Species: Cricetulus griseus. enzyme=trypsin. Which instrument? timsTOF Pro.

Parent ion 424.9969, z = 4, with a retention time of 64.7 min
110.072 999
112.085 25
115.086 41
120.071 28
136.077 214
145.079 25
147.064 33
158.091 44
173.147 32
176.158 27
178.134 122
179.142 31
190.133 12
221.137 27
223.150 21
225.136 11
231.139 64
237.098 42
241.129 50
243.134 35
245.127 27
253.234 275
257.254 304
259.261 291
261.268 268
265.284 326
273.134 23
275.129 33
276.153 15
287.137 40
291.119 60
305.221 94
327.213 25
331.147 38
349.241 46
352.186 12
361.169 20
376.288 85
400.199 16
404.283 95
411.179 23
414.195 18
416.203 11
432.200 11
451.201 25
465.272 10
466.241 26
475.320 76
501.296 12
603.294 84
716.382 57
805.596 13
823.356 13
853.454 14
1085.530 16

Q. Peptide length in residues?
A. Peptide length = 12 residues.

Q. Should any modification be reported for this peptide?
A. Yes; a TMTpro tag on the N-terminus.

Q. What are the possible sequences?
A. (tmtpro)-VAVNGVHLHYQR
Reliability: almost certain

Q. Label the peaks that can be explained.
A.
ion	m/z
Imm-H	110.072
Imm-Y	136.077
b1	404.283
a1	376.288
y4	603.294
b2	475.320
y5	716.382
y1-NH3	158.091
y3	466.241

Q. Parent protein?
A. Biphenyl hydrolase like (Bphl, G3IEG5), residues 44 to 55.

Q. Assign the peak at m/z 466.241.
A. Ion y3 is the peak at m/z 466.241: the last 3 residues (YQR), charge 1+.